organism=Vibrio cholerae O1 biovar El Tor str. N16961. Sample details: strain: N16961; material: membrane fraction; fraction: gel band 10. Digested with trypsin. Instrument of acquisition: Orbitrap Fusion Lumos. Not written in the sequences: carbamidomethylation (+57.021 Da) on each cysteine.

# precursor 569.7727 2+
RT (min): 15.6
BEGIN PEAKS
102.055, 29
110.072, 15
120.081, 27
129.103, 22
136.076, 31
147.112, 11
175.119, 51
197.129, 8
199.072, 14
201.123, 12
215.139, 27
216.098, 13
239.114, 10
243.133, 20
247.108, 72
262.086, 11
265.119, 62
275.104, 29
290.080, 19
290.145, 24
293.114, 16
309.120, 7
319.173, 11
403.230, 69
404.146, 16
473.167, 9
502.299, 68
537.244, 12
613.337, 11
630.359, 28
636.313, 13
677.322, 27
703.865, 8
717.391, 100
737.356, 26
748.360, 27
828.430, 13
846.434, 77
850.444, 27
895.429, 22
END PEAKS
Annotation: y1 +R at 175.119 | y2 +D at 290.145 | y3 +L at 403.230 | y4 +V at 502.299 | y5 +Q at 630.359 | y6 +S at 717.391 | y7 +E at 846.434 | b2 +EY at 293.114 | y5-NH3 at 613.337 | y7-H2O at 828.430 | b2-H2O at 275.104 | b3-H2O at 404.146 | a1 at 102.055 | a2 at 265.119 | internal SQ at 216.098 | Y immonium at 136.076
Plausible peptides:
1) EYESQVLDR, probability 99%
Molecular formula: C48H75N13O19 | Monoisotopic mass: 1137.5302 Da | Explained intensity: 58% | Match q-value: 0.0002 | Neutral mass: 1137.531 Da